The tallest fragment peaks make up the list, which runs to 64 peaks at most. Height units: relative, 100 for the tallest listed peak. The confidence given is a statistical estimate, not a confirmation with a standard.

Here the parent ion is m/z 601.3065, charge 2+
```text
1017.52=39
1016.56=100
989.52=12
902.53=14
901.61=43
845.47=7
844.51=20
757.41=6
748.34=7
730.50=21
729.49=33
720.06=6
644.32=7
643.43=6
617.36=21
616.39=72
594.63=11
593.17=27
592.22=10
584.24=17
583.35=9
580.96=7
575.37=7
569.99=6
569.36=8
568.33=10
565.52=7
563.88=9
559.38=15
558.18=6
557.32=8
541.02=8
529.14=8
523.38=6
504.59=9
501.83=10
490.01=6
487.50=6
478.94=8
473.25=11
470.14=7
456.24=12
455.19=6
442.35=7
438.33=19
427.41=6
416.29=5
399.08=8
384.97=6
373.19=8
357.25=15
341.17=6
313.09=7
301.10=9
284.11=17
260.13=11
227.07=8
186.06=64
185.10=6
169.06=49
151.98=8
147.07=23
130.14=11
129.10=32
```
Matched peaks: 1016.56 [y10], 616.39 [y6], 186.06 [b2], 169.06 [b2-NH3], 901.61 [y9], 1017.52 [y10 isotope], 729.49 [y7], 129.10 [y1-H2O], 147.07 [y1], 617.36 [y6 isotope], 844.51 [y8], 284.11 [b3-NH3], 559.38 [y5], 902.53 [y9 isotope], 456.24 [b5-NH3], 260.13 [y2], 473.25 [b5], 568.33 [b6-H2O], 592.22 [p-H2O++], 301.10 [b3], 373.19 [y3], 845.47 [y8 isotope], 643.43 [b7], 455.19 [b5-H2O], 341.17 [b4-NH3]
Best hit: GQDGDIGGEIIK
ID confidence: 99%
Error: -0.2 ppm | Intensity explained: 64% | Backbone bonds with an ion: 9 of 11 | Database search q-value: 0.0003 | Protein: Transcriptional regulator, AraC family (Ccel_0186, B8I4L9) | Organism: Ruminiclostridium cellulolyticum

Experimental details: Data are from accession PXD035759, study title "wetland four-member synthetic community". Sample details: organism: Ruminiclostridium cellulolyticum + Desulfovibrio vulgaris + Methanospirillum hungatei + Methanosaeta concilii; strain: H10 + Hildenborough + JF-1 + GP6; material: cells (quad-culture cell pellet); medium: modified VM medium with 10 g/L cellulose. The peptides result from digestion with trypsin. The measurements used LTQ Orbitrap Elite as the mass spectrometer and HCD for fragmentation. Fragment masses are of low resolution, good to about 0.5 m/z.